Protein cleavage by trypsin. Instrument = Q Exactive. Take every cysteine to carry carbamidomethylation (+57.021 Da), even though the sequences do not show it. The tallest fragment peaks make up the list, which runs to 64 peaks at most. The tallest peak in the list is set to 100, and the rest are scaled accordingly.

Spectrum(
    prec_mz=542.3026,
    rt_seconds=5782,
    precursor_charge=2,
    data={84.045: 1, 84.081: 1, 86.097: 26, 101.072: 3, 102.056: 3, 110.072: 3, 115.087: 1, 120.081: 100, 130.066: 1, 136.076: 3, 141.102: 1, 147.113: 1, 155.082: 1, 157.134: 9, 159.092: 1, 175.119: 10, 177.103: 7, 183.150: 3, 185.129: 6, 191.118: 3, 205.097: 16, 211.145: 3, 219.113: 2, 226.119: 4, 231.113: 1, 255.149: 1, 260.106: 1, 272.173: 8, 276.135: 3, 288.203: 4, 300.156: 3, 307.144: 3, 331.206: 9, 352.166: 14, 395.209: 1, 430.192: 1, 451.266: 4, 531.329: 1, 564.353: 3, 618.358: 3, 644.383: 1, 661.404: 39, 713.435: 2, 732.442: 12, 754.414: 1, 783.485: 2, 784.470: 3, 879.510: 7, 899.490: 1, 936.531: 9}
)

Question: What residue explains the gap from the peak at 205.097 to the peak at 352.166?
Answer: The difference is 147.069, which corresponds to phenylalanine (F), residue mass 147.068.

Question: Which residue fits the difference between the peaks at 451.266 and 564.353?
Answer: The step is 113.087; leucine or isoleucine (L/I) has residue mass 113.084 and matches it.

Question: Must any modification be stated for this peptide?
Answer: No, none to report.

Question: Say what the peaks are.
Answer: 175.119 is y1 +R, 288.203 is y2 +L, 451.266 is y3 +Y, 564.353 is y4 +L, 661.404 is y5 +P, 331.206 is y5 2+, 732.442 is y6 +A, 879.510 is y7 +F, 936.531 is y8 +G, 205.097 is b2 +FG, 352.166 is b3 +F, 644.383 is y5-NH3, 177.103 is a2, 183.150 is PL-CO internal, 191.118 is FA-CO internal, 211.145 is PL internal, 219.113 is FA internal, 276.135 is GFA internal, 86.097 is L/I immonium, 120.081 is F immonium, 136.076 is Y immonium

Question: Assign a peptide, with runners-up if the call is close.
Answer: FGFAPLYLR 99%

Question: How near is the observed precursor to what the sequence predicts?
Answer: -0.6 ppm, based on a calculated m/z of 542.3029.

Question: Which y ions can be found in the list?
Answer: y1, y2, y3, y4, y5, y6, y7 and y8.